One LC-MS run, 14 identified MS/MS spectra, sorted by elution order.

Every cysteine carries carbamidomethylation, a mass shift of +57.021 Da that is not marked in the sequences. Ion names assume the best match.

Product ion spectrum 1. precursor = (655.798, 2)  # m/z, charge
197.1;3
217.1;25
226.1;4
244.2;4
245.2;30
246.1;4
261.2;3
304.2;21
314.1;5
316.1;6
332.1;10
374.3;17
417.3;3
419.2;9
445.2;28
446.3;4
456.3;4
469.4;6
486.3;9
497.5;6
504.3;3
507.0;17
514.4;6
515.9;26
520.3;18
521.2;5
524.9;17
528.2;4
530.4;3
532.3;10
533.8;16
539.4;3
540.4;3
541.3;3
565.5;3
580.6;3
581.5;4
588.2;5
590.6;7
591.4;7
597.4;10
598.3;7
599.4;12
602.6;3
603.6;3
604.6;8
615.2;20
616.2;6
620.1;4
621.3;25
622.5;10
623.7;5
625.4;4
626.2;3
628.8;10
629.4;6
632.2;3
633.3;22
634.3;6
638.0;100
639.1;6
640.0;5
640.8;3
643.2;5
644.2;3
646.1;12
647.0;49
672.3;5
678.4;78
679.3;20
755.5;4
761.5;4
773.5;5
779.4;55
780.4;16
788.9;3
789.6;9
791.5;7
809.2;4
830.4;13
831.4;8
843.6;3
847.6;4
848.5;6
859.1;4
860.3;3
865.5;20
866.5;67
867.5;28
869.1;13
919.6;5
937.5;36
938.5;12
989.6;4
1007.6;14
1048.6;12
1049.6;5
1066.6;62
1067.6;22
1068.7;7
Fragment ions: 304.2 (y2 +ER), 419.2 (y3 +D), 520.3 (y4 +T), 621.3 (y5 +T), 678.4 (y6 +G), 779.4 (y7 +T), 866.5 (y8 +S), 937.5 (y9 +A), 1066.6 (y10 +E), 533.8 (y10(2+)), 599.4 (y11(2+) +M), 245.2 (b2 +LM), 374.3 (b3 +E), 445.2 (b4 +A), 532.3 (b5 +S), 633.3 (b6 +T), 791.5 (b8 +GT), 848.5 (y8-18), 514.4 (b5-18), 615.2 (b6-18), 672.3 (b7-18), 773.5 (b8-18), 217.1 (a2), 417.3 (a4), 504.3 (a5), 647.0 (prec-18(2+)), 446.3 (b4 M+1), 521.2 (y4 M+1), 616.2 (b6-18 M+1), 622.5 (y5 M+1), 634.3 (b6 M+1), 679.3 (y6 M+1), 780.4 (y7 M+1), 867.5 (y8 M+1), 938.5 (y9 M+1), 1067.6 (y10 M+1)
Proposed peptide: LMEASTGTTDER, 99%
Calculated monoisotopic mass: 1309.5820 Da
Explained intensity: 60%
Bonds covered: 10 of 11
Protein: Uncharacterized protein (Tb09.160.0470, Q38FZ3)

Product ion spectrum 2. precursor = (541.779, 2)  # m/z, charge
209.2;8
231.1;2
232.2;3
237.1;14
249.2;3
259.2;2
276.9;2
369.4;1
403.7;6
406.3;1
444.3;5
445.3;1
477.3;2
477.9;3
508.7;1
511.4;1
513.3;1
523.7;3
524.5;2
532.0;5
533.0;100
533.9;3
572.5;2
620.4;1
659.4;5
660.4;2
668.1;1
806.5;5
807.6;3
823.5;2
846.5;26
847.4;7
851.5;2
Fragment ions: 444.3 (y4), 659.4 (y6 +SK), 806.5 (y7 +F), 403.7 (y7(2+)), 477.3 (y8(2+) +F), 249.2 (a2), 533.0 (prec-18(2+)), 445.3 (y4 M+1), 660.4 (y6 M+1)
Proposed peptide: EFFSKPAEK, 99%
Calculated monoisotopic mass: 1081.5444 Da
Explained intensity: 58%
Bonds covered: 4 of 8
Protein: ATP-dependent RNA helicase (Tb04.1H19.1490, D6XFK8)

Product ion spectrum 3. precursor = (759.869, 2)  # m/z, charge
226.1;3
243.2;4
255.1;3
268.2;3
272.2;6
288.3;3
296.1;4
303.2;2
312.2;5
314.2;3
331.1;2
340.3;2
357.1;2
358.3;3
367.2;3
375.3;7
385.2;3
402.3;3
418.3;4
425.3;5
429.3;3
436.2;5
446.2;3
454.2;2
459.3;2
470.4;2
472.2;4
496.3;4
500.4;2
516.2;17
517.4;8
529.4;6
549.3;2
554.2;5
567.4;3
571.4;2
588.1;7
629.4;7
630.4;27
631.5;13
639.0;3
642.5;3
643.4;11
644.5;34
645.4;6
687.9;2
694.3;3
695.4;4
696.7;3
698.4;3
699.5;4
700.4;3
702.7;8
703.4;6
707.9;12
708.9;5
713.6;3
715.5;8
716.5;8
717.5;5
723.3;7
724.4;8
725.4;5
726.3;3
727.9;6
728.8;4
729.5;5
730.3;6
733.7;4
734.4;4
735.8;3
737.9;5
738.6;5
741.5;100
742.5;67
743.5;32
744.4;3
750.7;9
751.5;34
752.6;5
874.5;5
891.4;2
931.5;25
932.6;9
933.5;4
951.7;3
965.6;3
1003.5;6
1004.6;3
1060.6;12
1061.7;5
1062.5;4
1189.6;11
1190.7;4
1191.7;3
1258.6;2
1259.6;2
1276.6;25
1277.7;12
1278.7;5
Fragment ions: 303.2 (y2 +QR), 402.3 (y3 +V), 516.2 (y4 +N), 629.4 (y5 +I), 743.5 (y6 +N), 874.5 (y7 +M), 931.5 (y8 +G), 1060.6 (y9 +E), 1189.6 (y10 +E), 1276.6 (y11 +S), 702.7 (y12(2+) +K), 243.2 (b2 +NK), 459.3 (b4 +SE), 1003.5 (b9), 385.2 (y3-17), 1258.6 (y11-18), 226.1 (b2-17), 312.2 (b3-18), 750.7 (prec-18(2+)), 517.4 (y4 M+1), 744.4 (y6 M+1), 932.6 (y8 M+1), 1004.6 (b9 M+1), 1061.7 (y9 M+1), 1190.7 (y10 M+1), 1277.7 (y11 M+1)
Proposed peptide: NKSEEGMNINVQR, 99%
Calculated monoisotopic mass: 1517.7256 Da
Explained intensity: 29%
Bonds covered: 11 of 12

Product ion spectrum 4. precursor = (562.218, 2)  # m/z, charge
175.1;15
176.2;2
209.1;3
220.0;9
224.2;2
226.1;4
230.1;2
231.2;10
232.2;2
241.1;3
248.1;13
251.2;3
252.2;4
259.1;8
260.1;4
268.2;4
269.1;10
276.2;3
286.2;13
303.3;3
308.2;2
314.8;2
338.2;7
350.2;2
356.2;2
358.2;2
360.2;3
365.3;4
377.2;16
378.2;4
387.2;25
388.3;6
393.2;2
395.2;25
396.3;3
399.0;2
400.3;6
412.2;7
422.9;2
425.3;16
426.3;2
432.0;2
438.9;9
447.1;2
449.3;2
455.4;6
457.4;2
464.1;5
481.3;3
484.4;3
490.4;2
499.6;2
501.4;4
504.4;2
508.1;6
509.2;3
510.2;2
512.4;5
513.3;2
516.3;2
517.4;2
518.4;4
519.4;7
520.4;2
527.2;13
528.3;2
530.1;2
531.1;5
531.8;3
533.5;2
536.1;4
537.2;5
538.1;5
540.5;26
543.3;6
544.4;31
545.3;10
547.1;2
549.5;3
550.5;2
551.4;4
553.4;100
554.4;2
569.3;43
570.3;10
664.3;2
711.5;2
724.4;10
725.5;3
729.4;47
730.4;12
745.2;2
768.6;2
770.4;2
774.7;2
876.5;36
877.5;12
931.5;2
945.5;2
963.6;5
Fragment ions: 175.1 (y1 +R), 338.2 (y2 +Y), 425.3 (y3 +S), 569.3 (y5 +GS), 729.4 (y6 +C), 876.5 (y7 +F), 438.9 (y7(2+)), 248.1 (b2 +CS), 395.2 (b3 +F), 230.1 (b2-18), 377.2 (b3-18), 537.2 (b4-18), 220.0 (a2), 527.2 (a4), 553.4 (prec-18(2+)), 396.3 (b3 M+1), 426.3 (y3 M+1), 570.3 (y5 M+1), 730.4 (y6 M+1), 877.5 (y7 M+1)
Proposed peptide: CSFCGSSYR, 99%
Calculated monoisotopic mass: 1122.4223 Da
Explained intensity: 52%
Bonds covered: 6 of 8
Protein: Treble clef zinc finger domain-containing protein (Tb10.61.3110, Q388L7)

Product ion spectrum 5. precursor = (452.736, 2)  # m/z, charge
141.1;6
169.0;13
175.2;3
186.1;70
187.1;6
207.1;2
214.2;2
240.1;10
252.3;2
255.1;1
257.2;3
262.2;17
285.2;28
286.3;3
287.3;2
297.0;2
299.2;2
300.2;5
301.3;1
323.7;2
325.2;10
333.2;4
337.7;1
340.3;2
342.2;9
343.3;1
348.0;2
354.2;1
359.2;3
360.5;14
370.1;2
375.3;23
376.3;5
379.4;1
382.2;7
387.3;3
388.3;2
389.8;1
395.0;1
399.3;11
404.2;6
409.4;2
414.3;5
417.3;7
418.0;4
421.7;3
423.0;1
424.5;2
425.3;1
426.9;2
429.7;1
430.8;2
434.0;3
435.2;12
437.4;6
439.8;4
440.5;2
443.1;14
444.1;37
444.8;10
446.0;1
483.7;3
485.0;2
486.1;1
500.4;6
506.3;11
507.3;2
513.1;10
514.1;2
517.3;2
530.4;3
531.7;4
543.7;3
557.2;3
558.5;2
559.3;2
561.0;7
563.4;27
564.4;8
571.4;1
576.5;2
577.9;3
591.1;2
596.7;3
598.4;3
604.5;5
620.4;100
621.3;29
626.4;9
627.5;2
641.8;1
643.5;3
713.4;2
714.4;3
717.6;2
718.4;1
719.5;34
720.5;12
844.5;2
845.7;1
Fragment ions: 175.2 (y1 +R), 262.2 (y2 +S), 375.3 (y3 +L), 506.3 (y4 +M), 563.4 (y5 +G), 620.4 (y6 +G), 719.5 (y7 +V), 360.5 (y7(2+)), 186.1 (b2 +AN), 285.2 (b3 +V), 342.2 (b4 +G), 399.3 (b5 +G), 169.0 (b2-17), 325.2 (b4-17), 382.2 (b5-17), 626.4 (b7-17), 713.4 (b8-17), 257.2 (a3), 444.1 (prec-18(2+)), 376.3 (y3 M+1), 507.3 (y4 M+1), 564.4 (y5 M+1), 621.3 (y6 M+1), 627.5 (b7-17 M+1), 720.5 (y7 M+1)
Proposed peptide: ANVGGMLSR, 99%
Calculated monoisotopic mass: 903.4596 Da
Explained intensity: 67%
Bonds covered: 7 of 8
Protein: RNA-editing substrate-binding complex 5 protein domain-containing protein (Tb10.389.1910, Q389F5)

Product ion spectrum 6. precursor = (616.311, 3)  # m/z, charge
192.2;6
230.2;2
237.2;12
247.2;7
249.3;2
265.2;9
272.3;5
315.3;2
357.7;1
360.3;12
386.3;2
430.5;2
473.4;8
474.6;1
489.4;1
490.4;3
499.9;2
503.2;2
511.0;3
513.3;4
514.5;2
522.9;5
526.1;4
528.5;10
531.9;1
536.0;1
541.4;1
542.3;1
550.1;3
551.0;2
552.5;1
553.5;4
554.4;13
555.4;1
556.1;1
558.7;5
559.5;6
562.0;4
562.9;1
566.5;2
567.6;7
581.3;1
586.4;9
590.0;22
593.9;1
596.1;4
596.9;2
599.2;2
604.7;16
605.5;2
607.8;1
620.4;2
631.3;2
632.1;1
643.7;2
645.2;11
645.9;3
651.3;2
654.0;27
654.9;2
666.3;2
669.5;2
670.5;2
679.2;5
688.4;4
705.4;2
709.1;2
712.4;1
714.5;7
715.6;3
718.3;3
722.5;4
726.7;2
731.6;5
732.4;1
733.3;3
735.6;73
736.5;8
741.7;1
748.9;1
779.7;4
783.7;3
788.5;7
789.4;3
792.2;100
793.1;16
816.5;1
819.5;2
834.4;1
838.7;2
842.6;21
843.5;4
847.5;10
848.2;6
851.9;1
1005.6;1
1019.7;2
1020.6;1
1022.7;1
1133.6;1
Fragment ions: 272.3 (y2 +PR), 386.3 (y3 +N), 473.4 (y4 +S), 586.4 (y5 +L), 714.5 (y6 +Q), 490.4 (y9(2+) +HGA), 526.1 (y10(2+) +A), 554.4 (y11(2+) +G), 590.0 (y12(2+) +A), 654.0 (y13(2+) +Q), 735.6 (y14(2+) +Y), 792.2 (y15(2+) +L), 528.5 (y15(3+)), 265.2 (b2 +YT), 669.5 (b5 +LYQ), 567.6 (b11(2+)), 731.6 (b14(2+) +QLS), 788.5 (b15(2+) +N), 247.2 (b2-18), 360.3 (b3-18), 513.3 (a4), 237.2 (a2 or y4(2+)), 645.2 (y13-18(2+) or y13-17(2+)), 842.6 (y8 or y16(2+)), 474.6 (y4 M+1), 715.6 (y6 M+1)
Proposed peptide: YTLYQAGAHGAQLSNPR, 99%
Calculated monoisotopic mass: 1845.9122 Da
Explained intensity: 65%
Bonds covered: 12 of 16
Protein: Uncharacterized protein (Tb08.5H5.480, Q57UJ2)

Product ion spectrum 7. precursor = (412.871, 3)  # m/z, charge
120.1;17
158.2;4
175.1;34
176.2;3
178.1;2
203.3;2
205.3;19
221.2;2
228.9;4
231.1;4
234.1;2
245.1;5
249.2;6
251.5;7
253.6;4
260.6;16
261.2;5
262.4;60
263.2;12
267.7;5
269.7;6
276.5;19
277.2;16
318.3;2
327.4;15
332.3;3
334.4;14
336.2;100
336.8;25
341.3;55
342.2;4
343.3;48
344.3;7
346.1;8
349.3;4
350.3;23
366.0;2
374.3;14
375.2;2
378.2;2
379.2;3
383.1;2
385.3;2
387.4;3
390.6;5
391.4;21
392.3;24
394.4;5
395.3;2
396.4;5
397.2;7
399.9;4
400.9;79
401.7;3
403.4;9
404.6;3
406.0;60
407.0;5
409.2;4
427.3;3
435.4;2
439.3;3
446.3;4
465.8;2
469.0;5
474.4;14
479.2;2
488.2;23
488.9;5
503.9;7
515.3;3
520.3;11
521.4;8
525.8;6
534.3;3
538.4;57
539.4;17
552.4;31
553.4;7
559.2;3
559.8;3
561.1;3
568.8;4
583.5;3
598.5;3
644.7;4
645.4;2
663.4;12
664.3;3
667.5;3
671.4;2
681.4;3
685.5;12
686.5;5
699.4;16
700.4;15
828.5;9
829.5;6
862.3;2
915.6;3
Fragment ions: 175.1 (y1 +R), 262.4 (y2 +S), 409.2 (y3 +F), 205.3 (y3(2+)), 538.4 (y4 +E), 685.5 (y5 +F), 343.3 (y5(2+)), 231.1 (b2 +TE), 439.3 (b4 +HA), 552.4 (b5 +L), 276.5 (b5(2+)), 699.4 (b6 +F), 828.5 (b7 +E), 488.2 (b8(2+) +F), 392.3 (y3-17), 520.3 (y4-18), 334.4 (y5-18(2+)), 341.3 (b6-18(2+)), 406.0 (b7-18(2+)), 350.3 (b6(2+) or b3-18), 120.1 (F immonium), 539.4 (y4 M+1), 553.4 (b5 M+1), 686.5 (y5 M+1), 829.5 (b7 M+1)
Proposed peptide: TEHALFEFSR, 99%
Calculated monoisotopic mass: 1235.5935 Da
Explained intensity: 50%
Bonds covered: 7 of 9
Protein: Ribosomal protein S9 (Tb08.28F14.630, Q57W62)

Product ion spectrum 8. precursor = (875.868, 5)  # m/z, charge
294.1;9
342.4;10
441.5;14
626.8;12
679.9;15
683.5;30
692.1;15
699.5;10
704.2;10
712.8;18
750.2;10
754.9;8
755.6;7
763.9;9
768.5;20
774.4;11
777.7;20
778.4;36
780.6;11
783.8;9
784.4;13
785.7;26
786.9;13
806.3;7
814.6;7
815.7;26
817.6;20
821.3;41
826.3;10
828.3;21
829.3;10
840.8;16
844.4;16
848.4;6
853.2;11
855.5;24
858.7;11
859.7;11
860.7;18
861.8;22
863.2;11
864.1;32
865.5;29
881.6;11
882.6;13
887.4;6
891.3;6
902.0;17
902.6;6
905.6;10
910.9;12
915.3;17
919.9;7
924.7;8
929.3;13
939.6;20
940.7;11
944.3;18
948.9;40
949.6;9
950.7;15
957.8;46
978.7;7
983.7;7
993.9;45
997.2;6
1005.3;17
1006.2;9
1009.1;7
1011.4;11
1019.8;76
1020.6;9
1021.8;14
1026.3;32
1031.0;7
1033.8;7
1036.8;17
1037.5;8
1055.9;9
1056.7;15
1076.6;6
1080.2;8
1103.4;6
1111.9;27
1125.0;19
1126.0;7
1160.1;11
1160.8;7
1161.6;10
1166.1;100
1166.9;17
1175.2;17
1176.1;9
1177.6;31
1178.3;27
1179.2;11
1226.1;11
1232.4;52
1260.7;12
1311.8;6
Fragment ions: 683.5 (y6), 342.4 (y6(2+)), 784.4 (y7 +T), 881.6 (y8 +P), 699.5 (y12(2+)), 957.8 (y17(2+)), 1226.1 (y22(2+)), 864.1 (b16(2+)), 1019.8 (b19(2+) +TPL), 1125.0 (b21(2+) +PL), 1175.2 (b22(2+) +T), 993.9 (b28(3+)), 815.7 (b15(2+) or b23-18(3+)), 1166.1 (b22-18(2+) or b32(3+))
Proposed peptide: WAPLVSENATKPPHTPTPLPLTLGTTQEKPQYPTPPTNVR, 95%
Calculated monoisotopic mass: 4374.3012 Da
Explained intensity: 27%
Bonds covered: 10 of 39
Protein: RNA editing associated helicase 2 (REH2, Q581T1)

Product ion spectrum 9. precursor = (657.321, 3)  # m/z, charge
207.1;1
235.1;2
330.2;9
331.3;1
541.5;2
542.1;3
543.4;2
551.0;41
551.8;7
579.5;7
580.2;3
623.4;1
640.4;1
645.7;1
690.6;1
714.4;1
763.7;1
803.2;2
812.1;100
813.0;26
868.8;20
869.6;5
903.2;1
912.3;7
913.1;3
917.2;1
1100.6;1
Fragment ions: 812.1 (y14(2+)), 868.8 (y15(2+) +I), 579.5 (y15(3+)), 235.1 (b2 +FS), 330.2 (b3-18)
Proposed peptide: FSIPVEMLDGYNDDVKK, 90%
Calculated monoisotopic mass: 1968.9503 Da
Explained intensity: 55%
Bonds covered: 2 of 16
Protein: Uncharacterized protein (TB927.1.1200, Q4GZ99)

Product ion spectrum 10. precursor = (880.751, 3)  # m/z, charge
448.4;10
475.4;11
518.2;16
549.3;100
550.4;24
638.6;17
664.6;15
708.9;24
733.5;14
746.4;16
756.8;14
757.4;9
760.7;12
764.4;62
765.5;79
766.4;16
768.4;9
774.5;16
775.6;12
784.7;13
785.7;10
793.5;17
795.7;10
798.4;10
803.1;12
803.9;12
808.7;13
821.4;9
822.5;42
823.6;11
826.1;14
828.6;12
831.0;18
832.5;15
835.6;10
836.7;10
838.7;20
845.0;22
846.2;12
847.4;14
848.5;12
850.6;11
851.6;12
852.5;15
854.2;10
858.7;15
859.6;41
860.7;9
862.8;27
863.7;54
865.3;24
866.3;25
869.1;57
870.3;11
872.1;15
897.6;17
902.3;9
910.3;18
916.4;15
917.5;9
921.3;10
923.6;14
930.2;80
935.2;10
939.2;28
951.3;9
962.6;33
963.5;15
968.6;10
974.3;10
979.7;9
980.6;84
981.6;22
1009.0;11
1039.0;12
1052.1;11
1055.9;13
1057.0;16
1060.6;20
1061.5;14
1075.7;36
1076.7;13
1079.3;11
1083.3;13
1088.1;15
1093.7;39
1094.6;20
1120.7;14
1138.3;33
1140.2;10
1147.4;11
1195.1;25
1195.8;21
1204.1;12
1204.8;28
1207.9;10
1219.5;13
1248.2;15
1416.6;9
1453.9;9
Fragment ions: 448.4 (y4), 549.3 (y5 +T), 765.5 (y7 +DT), 822.5 (y8 +G), 923.6 (y9 +T), 980.6 (y10 +G), 1093.7 (y11 +L), 939.2 (y20(2+)), 764.4 (b6), 1219.5 (b11), 774.5 (b15(2+)), 831.0 (b16(2+) +L), 859.6 (b17(2+) +G), 962.6 (y10-18), 746.4 (b6-18), 1416.6 (b14-18), 1075.7 (y11-18 or y22-18(2+)), 550.4 (y5 M+1), 766.4 (y7 M+1), 823.6 (y8 M+1), 981.6 (y10 M+1), 1094.6 (y11 M+1)
Proposed peptide: TLEECMPGDSVGASILGTGDTTTLSK, 90%
Calculated monoisotopic mass: 2639.2306 Da
Explained intensity: 37%
Bonds covered: 9 of 25
Protein: Elongation factor TU, putative (Tb10.389.0070, Q388R1)

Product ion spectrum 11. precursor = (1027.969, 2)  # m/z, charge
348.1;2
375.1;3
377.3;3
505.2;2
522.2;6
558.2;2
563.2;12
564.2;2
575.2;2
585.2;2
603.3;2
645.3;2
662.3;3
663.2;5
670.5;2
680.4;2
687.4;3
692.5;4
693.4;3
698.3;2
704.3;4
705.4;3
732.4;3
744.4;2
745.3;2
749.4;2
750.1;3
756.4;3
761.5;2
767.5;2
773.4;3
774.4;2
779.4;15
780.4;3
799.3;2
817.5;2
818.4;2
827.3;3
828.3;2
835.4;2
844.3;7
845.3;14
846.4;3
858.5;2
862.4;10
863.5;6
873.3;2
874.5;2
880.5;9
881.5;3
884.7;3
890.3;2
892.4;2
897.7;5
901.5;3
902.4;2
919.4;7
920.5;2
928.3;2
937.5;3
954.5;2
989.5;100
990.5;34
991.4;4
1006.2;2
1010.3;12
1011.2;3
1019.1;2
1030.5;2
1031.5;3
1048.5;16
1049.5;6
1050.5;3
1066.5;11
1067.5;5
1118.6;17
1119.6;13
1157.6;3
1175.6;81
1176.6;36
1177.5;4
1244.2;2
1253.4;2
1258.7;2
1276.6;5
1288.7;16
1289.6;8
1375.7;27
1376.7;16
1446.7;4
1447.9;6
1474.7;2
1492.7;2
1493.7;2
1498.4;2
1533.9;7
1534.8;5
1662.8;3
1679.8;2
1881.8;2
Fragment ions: 377.3 (y3 +MAR), 563.2 (y4 +W), 779.4 (y6 +SE), 892.4 (y7 +L), 989.5 (y8 +P), 1118.6 (y9 +E), 1175.6 (y10 +G), 1288.7 (y11 +L), 1375.7 (y12 +S), 1446.7 (y13 +A), 1533.9 (y14 +S), 1662.8 (y15 +E), 522.2 (b4), 680.4 (b6 +SA), 880.5 (b8 +SL), 937.5 (b9 +G), 1066.5 (b10 +E), 1276.6 (b12 +PL), 1492.7 (b14 +SE), 874.5 (y7-18), 1157.6 (y10-18), 505.2 (b4-17), 662.3 (b6-18), 663.2 (b6-17), 749.4 (b7-18), 862.4 (b8-18), 919.4 (b9-18), 1048.5 (b10-18), 1474.7 (b14-18), 564.2 (y4 M+1), 780.4 (y6 M+1), 881.5 (b8 M+1), 990.5 (y8 M+1), 1067.5 (b10 M+1), 1119.6 (y9 M+1), 1176.6 (y10 M+1), 1289.6 (y11 M+1), 1376.7 (y12 M+1), 1493.7 (b14 M+1), 1534.8 (y14 M+1)
Proposed peptide: FNMESASLGEPLSEWMAR, 99%
Calculated monoisotopic mass: 2053.9237 Da
Explained intensity: 74%
Bonds covered: 12 of 17
Protein: Uncharacterized protein (Tb10.70.6170, Q38C69)

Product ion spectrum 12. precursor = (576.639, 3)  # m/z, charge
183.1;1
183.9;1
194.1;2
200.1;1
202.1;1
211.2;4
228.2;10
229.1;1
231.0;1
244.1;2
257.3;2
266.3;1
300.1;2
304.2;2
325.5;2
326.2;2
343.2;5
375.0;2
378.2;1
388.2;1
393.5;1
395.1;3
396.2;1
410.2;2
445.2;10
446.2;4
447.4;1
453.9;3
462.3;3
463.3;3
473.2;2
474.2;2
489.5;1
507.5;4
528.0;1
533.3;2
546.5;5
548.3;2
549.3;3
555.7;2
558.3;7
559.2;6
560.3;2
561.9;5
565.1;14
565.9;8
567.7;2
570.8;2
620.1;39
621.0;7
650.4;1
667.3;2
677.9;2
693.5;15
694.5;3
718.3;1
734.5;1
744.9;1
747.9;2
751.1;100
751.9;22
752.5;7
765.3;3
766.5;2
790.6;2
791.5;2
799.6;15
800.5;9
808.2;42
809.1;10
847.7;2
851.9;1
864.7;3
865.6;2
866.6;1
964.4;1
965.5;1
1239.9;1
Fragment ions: 765.3 (y6), 546.5 (y9(2+) +NIV), 620.1 (y10(2+) +F), 693.5 (y11(2+) +F), 751.1 (y12(2+) +D), 808.2 (y13(2+) +N), 228.2 (b2 +LN), 343.2 (b3 +D), 791.5 (b13(2+)), 211.2 (b2-17), 462.3 (a4)
Proposed peptide: LNDFFNIVDDFLKK, 99%
Calculated monoisotopic mass: 1726.8930 Da
Explained intensity: 51%
Bonds covered: 7 of 13
Protein: Uncharacterized protein (Tb04.2L9.1000, Q581S0)

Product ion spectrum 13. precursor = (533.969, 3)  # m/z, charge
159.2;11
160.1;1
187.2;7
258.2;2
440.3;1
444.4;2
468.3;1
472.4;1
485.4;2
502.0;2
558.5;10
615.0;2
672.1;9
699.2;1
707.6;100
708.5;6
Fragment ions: 558.5 (y9(2+)), 672.1 (y11(2+) +NI), 707.6 (y12(2+) +A), 187.2 (b2 +SV), 159.2 (a2)
Proposed peptide: SVANIIDYVLTHVR, 90%
Calculated monoisotopic mass: 1598.8780 Da
Explained intensity: 87%
Bonds covered: 3 of 13
Protein: Uncharacterized protein (Tb11.01.2340, Q383M2)

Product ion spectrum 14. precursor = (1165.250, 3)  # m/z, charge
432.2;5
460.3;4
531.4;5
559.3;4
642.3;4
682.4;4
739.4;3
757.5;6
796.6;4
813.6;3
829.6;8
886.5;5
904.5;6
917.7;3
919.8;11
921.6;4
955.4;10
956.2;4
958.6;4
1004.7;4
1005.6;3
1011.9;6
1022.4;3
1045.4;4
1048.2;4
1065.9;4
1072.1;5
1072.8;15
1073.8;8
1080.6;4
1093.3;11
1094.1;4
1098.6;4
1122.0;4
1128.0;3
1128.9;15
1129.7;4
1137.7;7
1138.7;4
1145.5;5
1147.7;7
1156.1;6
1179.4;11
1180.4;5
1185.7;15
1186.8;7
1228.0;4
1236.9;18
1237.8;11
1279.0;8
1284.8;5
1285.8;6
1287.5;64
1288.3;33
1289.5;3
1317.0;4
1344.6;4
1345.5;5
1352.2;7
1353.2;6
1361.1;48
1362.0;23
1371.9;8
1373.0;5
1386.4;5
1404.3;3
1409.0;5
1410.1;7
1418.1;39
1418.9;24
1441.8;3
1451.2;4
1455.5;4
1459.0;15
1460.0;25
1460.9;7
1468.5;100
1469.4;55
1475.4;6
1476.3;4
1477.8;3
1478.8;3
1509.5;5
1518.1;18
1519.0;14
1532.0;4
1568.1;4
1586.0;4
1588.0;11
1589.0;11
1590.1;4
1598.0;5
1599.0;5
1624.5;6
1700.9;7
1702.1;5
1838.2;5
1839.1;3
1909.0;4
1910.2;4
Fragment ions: 829.6 (y7), 958.6 (y8 +E), 1072.8 (y9 +N), 1185.7 (y10 +I), 1284.8 (y11 +V), 1371.9 (y12 +S), 1459.0 (y13 +S), 1588.0 (y14 +E), 1838.2 (y16 +HL), 919.8 (y16(2+)), 955.4 (y17(2+) +A), 1093.3 (y19(2+) +YI), 1128.9 (y20(2+) +A), 1179.4 (y21(2+) +T), 1236.9 (y22(2+) +D), 1287.5 (y23(2+) +T), 1361.1 (y24(2+) +F), 1418.1 (y25(2+) +N), 1468.5 (y26(2+) +T), 1518.1 (y27(2+) +V), 1598.0 (y28(2+) +C), 460.3 (b4), 559.3 (b5 +V), 921.6 (b8 +TNF), 1137.7 (b10 +TD), 1586.0 (b14), 1475.4 (b26(2+)), 1532.0 (b27(2+) +L), 757.5 (b7-17), 1004.7 (b9-18), 1073.8 (y9 M+1), 1138.7 (b10 M+1), 1186.8 (y10 M+1), 1373.0 (y12 M+1), 1589.0 (y14 M+1), 1839.1 (y16 M+1)
Proposed peptide: LGECVTNFTDTAYIAHLESSVINEFHLALTK, 99%
Calculated monoisotopic mass: 3492.7235 Da
Explained intensity: 54%
Bonds covered: 22 of 30
Protein: Uncharacterized protein (Tb08.5H5.480, Q57UJ2)

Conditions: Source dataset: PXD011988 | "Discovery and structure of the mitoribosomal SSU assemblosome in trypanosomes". Sampled organism(s): Trypanosoma brucei brucei TREU927. Affinity-purified small subunit assembly intermediate of the Trypanosoma brucei mitochondrial ribosome was analysed by LC-MS/MS to inventory mitoribosomal proteins and maturation factors. The inventory supported a cryo-EM structure. No comparison groups are designed. Reduction (TCEP), alkylation (iodoacetamide), Lys-C and trypsin digestion, Sep-Pak tC18 cleanup; LC-MS/MS on LTQ Orbitrap Elite, 120,000 resolution MS1, ion trap fragmentation. The sample: strain: TREU927; material: affinity-purified mitoribosomal small subunit assembly intermediate. Protease: trypsin. Instrument used: LTQ Orbitrap Elite. Fragment tolerance: 0.5 m/z.